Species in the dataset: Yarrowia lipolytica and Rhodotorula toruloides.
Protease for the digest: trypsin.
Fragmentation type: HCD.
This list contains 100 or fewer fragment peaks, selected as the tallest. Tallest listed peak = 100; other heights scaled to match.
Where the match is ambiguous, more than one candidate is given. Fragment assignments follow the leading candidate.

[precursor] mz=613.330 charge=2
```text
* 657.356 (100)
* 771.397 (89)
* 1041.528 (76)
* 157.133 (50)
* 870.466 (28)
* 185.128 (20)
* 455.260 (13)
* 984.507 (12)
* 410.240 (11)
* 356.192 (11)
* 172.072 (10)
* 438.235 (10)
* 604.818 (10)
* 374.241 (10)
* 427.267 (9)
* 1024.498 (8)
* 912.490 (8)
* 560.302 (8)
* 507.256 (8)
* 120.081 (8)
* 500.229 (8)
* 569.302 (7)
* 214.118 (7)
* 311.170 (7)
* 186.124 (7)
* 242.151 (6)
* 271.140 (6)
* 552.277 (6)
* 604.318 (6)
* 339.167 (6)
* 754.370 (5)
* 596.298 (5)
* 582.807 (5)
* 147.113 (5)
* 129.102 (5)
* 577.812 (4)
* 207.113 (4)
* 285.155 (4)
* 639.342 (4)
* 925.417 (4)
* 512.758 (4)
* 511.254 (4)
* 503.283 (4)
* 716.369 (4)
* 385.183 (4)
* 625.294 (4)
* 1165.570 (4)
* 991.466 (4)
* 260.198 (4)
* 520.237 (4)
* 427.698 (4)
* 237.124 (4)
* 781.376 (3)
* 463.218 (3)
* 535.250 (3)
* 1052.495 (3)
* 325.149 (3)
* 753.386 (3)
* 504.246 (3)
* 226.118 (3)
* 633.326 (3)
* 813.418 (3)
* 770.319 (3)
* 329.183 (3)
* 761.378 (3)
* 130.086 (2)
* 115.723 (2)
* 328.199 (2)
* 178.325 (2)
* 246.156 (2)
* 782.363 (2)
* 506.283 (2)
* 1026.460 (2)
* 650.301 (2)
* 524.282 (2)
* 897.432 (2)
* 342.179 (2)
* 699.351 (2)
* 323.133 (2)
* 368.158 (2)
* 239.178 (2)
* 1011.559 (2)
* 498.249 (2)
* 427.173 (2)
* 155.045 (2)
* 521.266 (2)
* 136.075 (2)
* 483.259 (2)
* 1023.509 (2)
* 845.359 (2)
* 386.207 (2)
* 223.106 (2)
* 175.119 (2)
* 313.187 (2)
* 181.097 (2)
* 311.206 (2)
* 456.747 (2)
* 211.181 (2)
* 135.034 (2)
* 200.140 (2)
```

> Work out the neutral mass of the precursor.
M = (m/z − 1.00728) × 2 = 1224.645 Da.

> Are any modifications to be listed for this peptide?
No reportable modification.

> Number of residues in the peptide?
Length: 13 residues.

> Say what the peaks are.
147.113 [y1+] | 260.198 [y2+] | 374.241 [y4+] | 503.283 [y5+] | 560.302 [y6+] | 657.356 [y7+] | 329.183 [y7++] | 771.397 [y8+] | 386.207 [y8++] | 870.466 [y9+] | 984.507 [y10+] | 1041.528 [y11+] | 521.266 [y11++] | 577.812 [y12++] | 185.128 [b2+] | 242.151 [b3+] | 356.192 [b4+] | 455.260 [b5+] | 569.302 [b6+] | 129.102 [y1-H2O+] | 130.086 [y1-NH3+] | 639.342 [y7-H2O+] | 753.386 [y8-H2O+] | 754.370 [y8-NH3+] | 1023.509 [y11-H2O+] | 1024.498 [y11-NH3+] | 512.758 [y11-NH3++] | 339.167 [b4-NH3+] | 438.235 [b5-NH3+] | 552.277 [b6-NH3+] | 157.133 [a2+] | 328.199 [a4+] | 427.267 [a5+] | 604.318 [precursor-H2O++] | 604.818 [precursor-NH3++] | 172.072 [int. GN] | 186.124 [int. NV-CO] | 214.118 [int. NV] | 271.140 [int. GNV] | 285.155 [int. LGN] | 311.170 [int. VNP] | 385.183 [int. GNVN] | 511.254 [int. PGEGGI]

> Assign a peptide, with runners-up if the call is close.
ALGNVNPGEGGIK
Conf.: confident

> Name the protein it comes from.
FGENESH: predicted gene_7.251 protein (FGENESH: predicted gene_7.251, A0A0K3CHP1, Rhodotorula toruloides), residues 600 to 612 (not unique: other genes encoding it, 2).

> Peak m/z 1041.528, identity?
mz=1041.528; ion=y11+; description=the last 11 residues (GNVNPGEGGIK), charge 1+

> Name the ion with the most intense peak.
m/z 657.356: y7+, the last 7 residues (PGEGGIK), charge 1+.